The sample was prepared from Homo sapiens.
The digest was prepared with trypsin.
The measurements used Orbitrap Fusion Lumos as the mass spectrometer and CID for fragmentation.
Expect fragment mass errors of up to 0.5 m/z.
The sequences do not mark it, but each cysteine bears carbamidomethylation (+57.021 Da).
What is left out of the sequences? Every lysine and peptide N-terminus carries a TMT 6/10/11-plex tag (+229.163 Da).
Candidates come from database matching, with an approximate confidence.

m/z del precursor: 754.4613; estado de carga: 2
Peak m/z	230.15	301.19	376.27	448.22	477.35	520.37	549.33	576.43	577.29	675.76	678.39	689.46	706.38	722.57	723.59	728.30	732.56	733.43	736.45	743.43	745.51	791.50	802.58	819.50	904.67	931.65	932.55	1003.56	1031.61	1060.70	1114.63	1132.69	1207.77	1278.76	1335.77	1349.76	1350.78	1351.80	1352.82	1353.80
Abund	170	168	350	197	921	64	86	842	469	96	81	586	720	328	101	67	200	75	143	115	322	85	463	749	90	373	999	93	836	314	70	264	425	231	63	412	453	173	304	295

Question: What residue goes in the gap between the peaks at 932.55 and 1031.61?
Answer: The spacing comes out at 99.06. That corresponds to valine (V), residue mass 99.07.

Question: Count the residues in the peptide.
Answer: 9 residues long.

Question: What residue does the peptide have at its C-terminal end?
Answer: The residue is lysine (K).

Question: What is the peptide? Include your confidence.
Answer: {"AFEELLVTK": 0.99}

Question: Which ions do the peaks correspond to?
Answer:
932.55  b6
477.35  y2
576.43  y3
1031.61  b7
819.50  b5
706.38  b4
689.46  y4
802.58  y5
1207.77  y8
931.65  y6
376.27  y1
745.51  precursor-H2O++
1060.70  y7
1132.69  b8
448.22  b2
301.19  b1
1003.56  a7
549.33  a3
791.50  a5
678.39  a4
1114.63  b8-H2O